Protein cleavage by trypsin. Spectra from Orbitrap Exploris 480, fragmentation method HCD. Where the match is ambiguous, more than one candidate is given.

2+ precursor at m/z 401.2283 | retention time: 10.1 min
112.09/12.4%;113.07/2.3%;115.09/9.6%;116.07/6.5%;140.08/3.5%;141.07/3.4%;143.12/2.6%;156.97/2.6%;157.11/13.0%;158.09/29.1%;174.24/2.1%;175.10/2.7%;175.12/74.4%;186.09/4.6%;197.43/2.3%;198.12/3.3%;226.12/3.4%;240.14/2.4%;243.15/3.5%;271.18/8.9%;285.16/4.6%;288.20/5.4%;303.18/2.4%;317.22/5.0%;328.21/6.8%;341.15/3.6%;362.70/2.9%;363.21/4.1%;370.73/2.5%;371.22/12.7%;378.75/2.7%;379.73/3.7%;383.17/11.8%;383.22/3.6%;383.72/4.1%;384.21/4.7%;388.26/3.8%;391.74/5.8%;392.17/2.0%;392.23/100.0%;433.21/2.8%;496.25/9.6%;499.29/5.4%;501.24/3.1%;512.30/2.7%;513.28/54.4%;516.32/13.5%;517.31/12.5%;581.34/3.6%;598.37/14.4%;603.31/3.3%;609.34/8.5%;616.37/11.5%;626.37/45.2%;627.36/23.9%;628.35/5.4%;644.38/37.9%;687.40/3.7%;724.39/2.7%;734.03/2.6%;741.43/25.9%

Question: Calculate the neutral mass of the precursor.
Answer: In daltons, 800.442, from (m/z − 1.00728) × 2.

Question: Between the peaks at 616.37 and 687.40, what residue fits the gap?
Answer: A difference of 71.03 is observed; it matches alanine (A), residue mass 71.04.

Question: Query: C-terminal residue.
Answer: Lysine, written K.

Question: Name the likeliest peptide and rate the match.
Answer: NAVEAAVK
Estimated confidence: secure

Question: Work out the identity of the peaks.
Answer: 158.09 a2, 186.09 b2, 317.22 y3, 388.26 y4, 392.23 precursor-H2O²⁺, 499.29 y5-H2O, 517.31 y5, 598.37 y6-H2O, 616.37 y6, 687.40 y7

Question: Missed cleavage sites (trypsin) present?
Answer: Count: 0.

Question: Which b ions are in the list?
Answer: b2.